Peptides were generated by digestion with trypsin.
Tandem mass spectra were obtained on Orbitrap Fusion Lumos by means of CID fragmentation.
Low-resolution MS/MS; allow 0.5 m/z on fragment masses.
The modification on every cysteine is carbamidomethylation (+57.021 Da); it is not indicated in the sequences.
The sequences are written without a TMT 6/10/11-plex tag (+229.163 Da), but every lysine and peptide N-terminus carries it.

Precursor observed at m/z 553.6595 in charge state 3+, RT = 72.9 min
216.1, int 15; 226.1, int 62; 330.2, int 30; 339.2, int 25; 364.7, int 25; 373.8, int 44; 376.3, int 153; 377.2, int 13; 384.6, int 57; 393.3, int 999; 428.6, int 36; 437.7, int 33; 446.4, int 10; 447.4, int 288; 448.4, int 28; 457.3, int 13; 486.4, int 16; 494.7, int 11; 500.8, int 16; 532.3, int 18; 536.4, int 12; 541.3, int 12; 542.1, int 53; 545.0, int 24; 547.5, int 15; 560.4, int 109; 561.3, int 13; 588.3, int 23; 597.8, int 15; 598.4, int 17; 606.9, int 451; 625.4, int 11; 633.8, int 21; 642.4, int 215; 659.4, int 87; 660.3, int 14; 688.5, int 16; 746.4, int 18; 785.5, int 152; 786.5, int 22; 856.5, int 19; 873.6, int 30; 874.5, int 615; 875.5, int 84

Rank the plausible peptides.
NLMASQPQLAK (confidence 99%)

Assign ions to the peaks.
376.3	y1 +K
447.4	y2 +A
560.4	y3 +L
785.5	y5 +PQ
393.3	y5++
588.3	b3 +NLM
659.4	b4 +A
330.2	b4++
373.8	b5++ +S
874.5	b6 +Q
437.7	b6++
606.9	b9++ +PQL
364.7	b5-H2O++
428.6	b6-H2O++
642.4	b10++ or b4-NH3
377.2	y1 iso1
448.4	y2 iso1
561.3	y3 iso1
660.3	b4 iso1
786.5	y5 iso1
875.5	b6 iso1

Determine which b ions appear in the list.
b3, b4, b5, b6 and b9.

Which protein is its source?
Plakophilin-1 (PKP1, Q13835), residues 667 to 677.

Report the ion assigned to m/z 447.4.
m/z 447.4 is y2: the last 2 residues (AK), charge 1+.

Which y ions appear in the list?
y1, y2, y3 and y5.